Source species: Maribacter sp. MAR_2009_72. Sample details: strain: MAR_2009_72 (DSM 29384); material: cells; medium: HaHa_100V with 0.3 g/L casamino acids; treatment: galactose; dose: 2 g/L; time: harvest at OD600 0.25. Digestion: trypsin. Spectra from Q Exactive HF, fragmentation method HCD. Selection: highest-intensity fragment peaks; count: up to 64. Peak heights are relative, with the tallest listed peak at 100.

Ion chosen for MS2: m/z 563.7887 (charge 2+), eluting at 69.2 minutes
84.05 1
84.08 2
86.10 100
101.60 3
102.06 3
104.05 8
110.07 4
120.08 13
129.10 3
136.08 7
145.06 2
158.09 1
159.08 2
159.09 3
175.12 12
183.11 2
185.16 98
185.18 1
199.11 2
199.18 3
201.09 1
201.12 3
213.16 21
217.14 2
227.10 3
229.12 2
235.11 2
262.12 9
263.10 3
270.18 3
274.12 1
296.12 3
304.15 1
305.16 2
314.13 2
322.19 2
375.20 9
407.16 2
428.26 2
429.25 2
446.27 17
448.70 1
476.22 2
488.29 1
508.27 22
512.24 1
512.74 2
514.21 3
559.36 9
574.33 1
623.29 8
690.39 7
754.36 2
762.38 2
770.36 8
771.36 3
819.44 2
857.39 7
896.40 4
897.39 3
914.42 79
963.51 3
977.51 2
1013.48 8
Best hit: LVGSFDWFR
Probability: 99%
Modified residues: none; Chemical formula: C55H75N13O13; Monoisotopic mass: 1125.5607 Da; Mass error: +1.9 ppm; Intensity explained: 75%; Bonds covered: 8 of 8; Neutral mass: 1125.563 Da
Peaks accounted for:
mz,ion
86.10,immonium L/I
185.16,a2
914.42,y7
508.27,y3
213.16,b2
120.08,immonium F
175.12,y1
623.29,y4
1013.48,y8
770.36,y5
857.39,y6
896.40,y7-H2O
263.10,int FD
897.39,y7-NH3
270.18,b3
159.09,immonium W
322.19,y2
145.06,int GS
305.16,y2-NH3
407.16,int GSFD
235.11,int SF
158.09,y1-NH3
448.70,y7-H2O^2+